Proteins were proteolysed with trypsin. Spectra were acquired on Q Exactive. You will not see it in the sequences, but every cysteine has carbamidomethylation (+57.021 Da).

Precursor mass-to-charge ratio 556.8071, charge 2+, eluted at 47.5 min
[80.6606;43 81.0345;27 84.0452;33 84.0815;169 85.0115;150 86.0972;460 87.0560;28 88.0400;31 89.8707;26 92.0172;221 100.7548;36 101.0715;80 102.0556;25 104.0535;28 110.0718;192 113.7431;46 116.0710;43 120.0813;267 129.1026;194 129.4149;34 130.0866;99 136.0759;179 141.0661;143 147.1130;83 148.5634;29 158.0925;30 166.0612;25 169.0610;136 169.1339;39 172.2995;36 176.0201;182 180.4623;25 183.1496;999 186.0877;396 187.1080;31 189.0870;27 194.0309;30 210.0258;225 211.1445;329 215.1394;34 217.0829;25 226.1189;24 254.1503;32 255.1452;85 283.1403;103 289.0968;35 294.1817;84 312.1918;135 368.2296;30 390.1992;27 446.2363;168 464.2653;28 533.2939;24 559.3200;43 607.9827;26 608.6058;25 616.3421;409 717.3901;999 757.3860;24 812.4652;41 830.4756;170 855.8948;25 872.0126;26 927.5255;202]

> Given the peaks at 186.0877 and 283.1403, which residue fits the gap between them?
A gap of 97.0526 fits proline (P), residue mass 97.0528.

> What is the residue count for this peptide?
The peptide is 11 residues long.

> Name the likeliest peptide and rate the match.
ANPITGISSRP
Certainty: 99%
Also possible: none

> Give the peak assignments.
- 116.07: y1
- 446.24: y4
- 559.32: y5
- 616.34: y6
- 717.39: y7
- 830.48: y8
- 927.53: y9
- 464.27: y9(2+)
- 186.09: b2
- 283.14: b3
- 812.47: y8-18
- 169.06: b2-17
- 158.09: a2
- 255.15: a3
- 183.15: int(PI-28)
- 211.14: int(PI)
- 215.14: int(IT)
- 294.18: int(PIT-18)
- 312.19: int(PIT)
- 86.10: Imm-L/I
- 87.06: Imm-N

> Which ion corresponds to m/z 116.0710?
The ion y1 accounts for m/z 116.0710: the last residue (P), charge 1+.

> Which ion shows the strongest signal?
Identity of m/z 717.3901: y7 - the last 7 residues (TGISSRP), charge 1+.